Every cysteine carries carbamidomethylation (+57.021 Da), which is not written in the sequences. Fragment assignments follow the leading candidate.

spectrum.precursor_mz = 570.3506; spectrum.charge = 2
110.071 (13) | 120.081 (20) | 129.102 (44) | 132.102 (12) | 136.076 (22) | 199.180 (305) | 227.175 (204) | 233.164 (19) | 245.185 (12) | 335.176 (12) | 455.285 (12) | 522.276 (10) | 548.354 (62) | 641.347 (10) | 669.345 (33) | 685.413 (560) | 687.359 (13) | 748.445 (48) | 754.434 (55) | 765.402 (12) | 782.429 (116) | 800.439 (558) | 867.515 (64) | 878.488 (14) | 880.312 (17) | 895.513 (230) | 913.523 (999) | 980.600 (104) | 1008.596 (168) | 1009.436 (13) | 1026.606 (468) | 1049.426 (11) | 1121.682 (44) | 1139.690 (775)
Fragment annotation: y1 = 132.102, y2 = 245.185, y4 = 548.354, y5 = 685.413, y6 = 800.439, y7 = 913.523, y8 = 1026.606, b2 = 227.175, b4 = 455.285, b6 = 748.445, b7 = 895.513, b8 = 1008.596, y6-H2O = 782.429, b7-NH3 = 878.488, a2 = 199.180, a7 = 867.515, a8 = 980.600, p = 1139.690, int IDHR = 522.276, immonium H = 110.071, immonium F = 120.081
Peptide matches:
* LLIDHRFLL (prob. 99%)
Molecular formula: C55H90N14O12 | Theoretical neutral mass: 1138.6863 Da | Precursor mass error: +0.3 ppm | Share of listed intensity explained: 94% | Bonds covered: 8 of 8 | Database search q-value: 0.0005 | Order taken from the database: none

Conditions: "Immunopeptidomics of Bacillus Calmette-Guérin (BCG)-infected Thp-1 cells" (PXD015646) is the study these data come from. Experimental condition: organism: Homo sapiens infected with Mycobacterium bovis BCG; strain: THP-1; material: macrophage-like cells (PMA-differentiated); treatment: infection with BCG-GFP; extract: HLA class I-bound peptides (W6/32 immunoprecipitation); fraction: pooled even HPLC fractions. The peptides were analyzed without enzymatic digestion. Data were collected on Orbitrap Fusion Lumos.